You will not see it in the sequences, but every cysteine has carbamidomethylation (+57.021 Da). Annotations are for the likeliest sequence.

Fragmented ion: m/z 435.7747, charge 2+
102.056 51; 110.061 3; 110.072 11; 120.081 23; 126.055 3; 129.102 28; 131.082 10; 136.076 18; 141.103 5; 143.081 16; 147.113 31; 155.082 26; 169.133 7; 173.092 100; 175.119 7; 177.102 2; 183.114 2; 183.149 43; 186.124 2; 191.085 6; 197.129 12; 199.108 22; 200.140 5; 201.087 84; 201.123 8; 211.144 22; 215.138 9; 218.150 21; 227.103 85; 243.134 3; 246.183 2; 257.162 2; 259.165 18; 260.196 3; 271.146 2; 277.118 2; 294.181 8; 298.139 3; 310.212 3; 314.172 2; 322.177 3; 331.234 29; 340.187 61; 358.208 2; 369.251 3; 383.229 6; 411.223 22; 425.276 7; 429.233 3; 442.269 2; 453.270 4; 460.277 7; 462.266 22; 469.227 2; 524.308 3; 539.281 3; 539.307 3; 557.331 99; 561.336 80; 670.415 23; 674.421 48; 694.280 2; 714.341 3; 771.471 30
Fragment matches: [(169.133, "a2"), (175.119, "y1"), (197.129, "b2"), (257.162, "y2-NH3"), (310.212, "b3"), (358.208, "y3-NH3"), (462.266, "y4"), (561.336, "y5"), (674.421, "y6"), (771.471, "y7")]
Leading candidate: VPIVSTVR
Confidence: 0.95
Modifications: none
Formula: C39H71N11O11
Share of listed intensity explained: 18%
Bond coverage: 5 of 7
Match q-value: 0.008
Precursor neutral mass: 869.535 Da
Residues the ladder does not order: S5-V7
Likely also present: AELPEIAK [z=2] - y1 147.113, b2 201.087, y2 218.150, b3 314.172, y3 331.234, b4 411.223, y4 460.277, y5 557.331, y6 670.415

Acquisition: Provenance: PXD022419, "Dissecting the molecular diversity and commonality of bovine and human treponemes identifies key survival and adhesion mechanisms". The sample: organism: Treponema pedis; material: cell pellet. The protease here was trypsin. MS used: Q Exactive.